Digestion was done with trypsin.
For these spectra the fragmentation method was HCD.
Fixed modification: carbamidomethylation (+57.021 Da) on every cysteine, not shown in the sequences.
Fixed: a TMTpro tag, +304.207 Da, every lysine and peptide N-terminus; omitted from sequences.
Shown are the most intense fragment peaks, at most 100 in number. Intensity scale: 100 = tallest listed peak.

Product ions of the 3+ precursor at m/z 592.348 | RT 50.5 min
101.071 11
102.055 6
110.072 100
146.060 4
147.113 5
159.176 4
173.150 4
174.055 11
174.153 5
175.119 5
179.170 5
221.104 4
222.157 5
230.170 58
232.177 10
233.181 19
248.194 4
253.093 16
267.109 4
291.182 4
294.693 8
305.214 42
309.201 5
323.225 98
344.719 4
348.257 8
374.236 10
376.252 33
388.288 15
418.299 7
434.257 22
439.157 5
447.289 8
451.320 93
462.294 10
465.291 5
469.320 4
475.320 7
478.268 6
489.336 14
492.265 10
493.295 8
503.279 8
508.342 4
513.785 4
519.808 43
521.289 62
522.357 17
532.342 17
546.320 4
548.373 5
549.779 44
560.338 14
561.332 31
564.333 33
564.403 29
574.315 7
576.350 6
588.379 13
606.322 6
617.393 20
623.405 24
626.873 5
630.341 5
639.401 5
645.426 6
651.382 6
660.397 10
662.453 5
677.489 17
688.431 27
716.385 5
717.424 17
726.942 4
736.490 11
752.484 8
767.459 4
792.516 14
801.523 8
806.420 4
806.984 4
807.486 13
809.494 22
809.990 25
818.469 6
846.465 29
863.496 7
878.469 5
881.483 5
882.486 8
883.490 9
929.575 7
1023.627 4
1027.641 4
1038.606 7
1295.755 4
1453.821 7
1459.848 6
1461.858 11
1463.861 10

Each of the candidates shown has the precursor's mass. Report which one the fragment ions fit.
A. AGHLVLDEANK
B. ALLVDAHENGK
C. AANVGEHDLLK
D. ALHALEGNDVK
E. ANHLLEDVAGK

Result: C, AANVGEHDLLK. Compare the matched b and y ions: 2 for A, 4 for B, 15 for C, 3 for D and 3 for E.

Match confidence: confident
Peak identities: 102.06 is E immonium, 110.07 is H immonium, 305.21 is whole tag, 348.26 is a1, 376.25 is b1, 439.16 is internal GEHD, 447.29 is b2, 451.32 is y1, 465.29 is y5²⁺, 492.27 is b7²⁺, 549.78 is b8²⁺, 561.33 is b3, 564.40 is y2, 606.32 is b9²⁺, 660.40 is b4, 677.49 is y3, 717.42 is b5, 792.52 is y4, 818.47 is a6, 846.47 is b6, 929.58 is y5